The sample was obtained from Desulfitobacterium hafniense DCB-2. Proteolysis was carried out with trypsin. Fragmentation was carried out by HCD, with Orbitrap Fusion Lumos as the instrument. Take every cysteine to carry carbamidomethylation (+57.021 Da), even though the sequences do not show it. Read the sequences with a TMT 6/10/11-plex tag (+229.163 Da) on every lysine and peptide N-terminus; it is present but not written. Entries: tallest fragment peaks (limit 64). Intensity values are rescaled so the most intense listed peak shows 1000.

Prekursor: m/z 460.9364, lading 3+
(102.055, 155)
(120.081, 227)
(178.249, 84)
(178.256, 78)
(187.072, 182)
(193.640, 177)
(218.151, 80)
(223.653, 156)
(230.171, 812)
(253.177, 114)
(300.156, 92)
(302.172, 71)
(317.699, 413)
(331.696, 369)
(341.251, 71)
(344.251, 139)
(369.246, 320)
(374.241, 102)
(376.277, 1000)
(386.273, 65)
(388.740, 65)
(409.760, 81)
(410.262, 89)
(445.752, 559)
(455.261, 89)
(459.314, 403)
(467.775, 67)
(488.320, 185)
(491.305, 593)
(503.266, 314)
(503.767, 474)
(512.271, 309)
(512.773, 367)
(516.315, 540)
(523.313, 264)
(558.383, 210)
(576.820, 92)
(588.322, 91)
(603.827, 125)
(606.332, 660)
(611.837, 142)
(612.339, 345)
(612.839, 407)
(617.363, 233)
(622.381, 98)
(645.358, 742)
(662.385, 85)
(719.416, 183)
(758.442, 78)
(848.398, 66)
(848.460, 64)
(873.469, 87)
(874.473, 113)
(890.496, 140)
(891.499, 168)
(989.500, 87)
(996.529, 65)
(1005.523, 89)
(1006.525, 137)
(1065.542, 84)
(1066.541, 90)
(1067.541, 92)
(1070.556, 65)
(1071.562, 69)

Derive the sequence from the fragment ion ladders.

Precursor: m/z 460.9364; charge: 3+; neutral mass: 1379.787 Da.

y series from the C-terminal end, starting value H2O + H+ (19.018):
y1 376.277: +357.259 = K(+229.16)
y2 491.305: +115.028 = D
y3 606.332: +115.027 = D
y4 719.416: +113.084 = L/I
y5 848.460: +129.044 = E
Whole peptide (MH+) minus the last y ion: 532.33 = a gap, perhaps F + R, after taking off the terminal +229.16

b series read N-terminus first; origin at a proton (1.007):
b1 386.273: +385.266 = R with the terminal +229.16
b3 662.385: +276.112 = a gap, perhaps E + F
b5 890.496: +228.111 = a gap, perhaps D + L/I, or E + V, or M + P
b6 1005.523: +115.027 = D
Mass difference, last b ion to MH+ minus H2O: 357.26 = K(+229.16)

Given the precursor mass, the b ion at 386.273 and the y ion at 848.460 break bonds that are 147.07 apart: F

The matching peptide is RFELDDK; 1379.781 Da is its calculated mass. The masses do not tell L from I, so that choice is not read from the ladders.

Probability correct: 0.99
Interpreted peaks: 102.06 -> Imm-E, 120.08 -> Imm-F, 193.64 -> b1++, 230.17 -> whole tag, 331.70 -> b3++, 376.28 -> y1, 386.27 -> b1, 445.75 -> b5++, 455.26 -> precursor-NH3+++, 491.31 -> y2, 503.27 -> b6++, 516.32 -> b2-NH3, 588.32 -> y3-H2O, 606.33 -> y3, 645.36 -> b3-NH3, 662.39 -> b3, 719.42 -> y4, 758.44 -> b4-NH3, 848.46 -> y5, 873.47 -> b5-NH3, 890.50 -> b5, 1005.52 -> b6